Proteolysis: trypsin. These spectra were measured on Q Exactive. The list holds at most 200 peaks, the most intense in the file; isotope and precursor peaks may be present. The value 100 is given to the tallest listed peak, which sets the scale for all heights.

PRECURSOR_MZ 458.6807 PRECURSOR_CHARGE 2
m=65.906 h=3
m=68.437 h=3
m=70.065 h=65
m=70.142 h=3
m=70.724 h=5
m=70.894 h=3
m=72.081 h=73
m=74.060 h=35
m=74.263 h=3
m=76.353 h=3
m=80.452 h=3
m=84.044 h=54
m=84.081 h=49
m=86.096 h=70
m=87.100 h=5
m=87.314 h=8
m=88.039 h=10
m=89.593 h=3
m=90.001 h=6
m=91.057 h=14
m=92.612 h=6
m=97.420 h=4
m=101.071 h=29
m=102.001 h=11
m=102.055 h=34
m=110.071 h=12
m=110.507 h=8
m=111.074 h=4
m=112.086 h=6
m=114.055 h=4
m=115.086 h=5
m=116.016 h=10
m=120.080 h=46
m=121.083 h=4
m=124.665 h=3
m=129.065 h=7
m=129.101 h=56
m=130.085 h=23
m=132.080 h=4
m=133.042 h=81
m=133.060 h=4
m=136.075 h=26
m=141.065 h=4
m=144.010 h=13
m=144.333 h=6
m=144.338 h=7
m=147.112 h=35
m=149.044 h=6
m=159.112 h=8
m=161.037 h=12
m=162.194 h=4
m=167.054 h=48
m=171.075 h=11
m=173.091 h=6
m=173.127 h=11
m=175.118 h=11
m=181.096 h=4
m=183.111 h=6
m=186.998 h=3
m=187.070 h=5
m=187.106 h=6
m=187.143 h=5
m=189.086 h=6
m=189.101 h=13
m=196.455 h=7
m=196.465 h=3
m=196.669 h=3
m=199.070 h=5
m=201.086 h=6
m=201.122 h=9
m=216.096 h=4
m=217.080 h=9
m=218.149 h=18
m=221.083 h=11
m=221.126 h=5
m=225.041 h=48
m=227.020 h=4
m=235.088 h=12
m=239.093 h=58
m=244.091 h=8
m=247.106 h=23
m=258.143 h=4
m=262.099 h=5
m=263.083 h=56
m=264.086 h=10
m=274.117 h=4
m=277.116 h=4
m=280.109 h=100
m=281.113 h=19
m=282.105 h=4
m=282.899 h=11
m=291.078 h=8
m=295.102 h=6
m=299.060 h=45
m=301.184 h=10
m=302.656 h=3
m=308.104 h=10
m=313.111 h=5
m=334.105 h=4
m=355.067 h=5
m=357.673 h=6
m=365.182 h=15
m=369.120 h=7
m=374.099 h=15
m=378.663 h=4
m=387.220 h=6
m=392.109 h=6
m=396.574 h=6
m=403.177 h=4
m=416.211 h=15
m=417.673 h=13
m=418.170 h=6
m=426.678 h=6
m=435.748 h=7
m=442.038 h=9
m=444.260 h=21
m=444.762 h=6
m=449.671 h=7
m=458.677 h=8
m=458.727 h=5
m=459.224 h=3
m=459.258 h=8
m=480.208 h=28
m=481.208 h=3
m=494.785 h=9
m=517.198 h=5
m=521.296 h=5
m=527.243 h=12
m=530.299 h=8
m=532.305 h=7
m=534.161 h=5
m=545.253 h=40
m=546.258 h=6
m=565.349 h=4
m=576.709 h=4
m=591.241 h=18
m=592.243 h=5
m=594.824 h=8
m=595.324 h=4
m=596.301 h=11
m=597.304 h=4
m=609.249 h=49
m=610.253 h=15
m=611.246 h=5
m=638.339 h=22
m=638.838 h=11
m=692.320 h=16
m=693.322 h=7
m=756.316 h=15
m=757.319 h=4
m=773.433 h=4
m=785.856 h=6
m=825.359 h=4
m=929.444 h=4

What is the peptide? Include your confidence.
* C(+57.02)FEDM(+15.99)AK - 99%

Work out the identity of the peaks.
Imm-E-H2O 84.044 | Imm-K-NH3 84.081 | Imm-D 88.039 | Imm-E 102.055 | Imm-F 120.080 | Imm-F 13C 121.083 | y1-H2O 129.101 | y1-NH3 130.085 | a1 133.042 | y1 147.112 | y2-NH3 201.122 | y2 218.149 | a2 280.109 | a2 13C 281.113 | y3-CH4SO 301.184 | b2 308.104 | int(DM(+15.99)A) 334.105 | y3 365.182 | int(EDM(+15.99)-H2O) 374.099 | y6++ 378.663 | int(EDM(+15.99)) 392.109 | y4-CH4SO 416.211 | parent-CH4SO++ 426.678 | parent-H2O++ 449.671 | parent++ 458.677 | y4 480.208 | y4 13C 481.208 | b4-H2O 534.161 | y5-CH4SO 545.253 | y5-CH4SO 13C 546.258 | y5-H2O 591.241 | y5-H2O 13C 592.243 | y5 609.249 | y5 13C 610.253 | y6-CH4SO 692.320 | y6-CH4SO 13C 693.322 | y6 756.316 | y6 13C 757.319

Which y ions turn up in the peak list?
y1, y2, y3, y4, y5 and y6.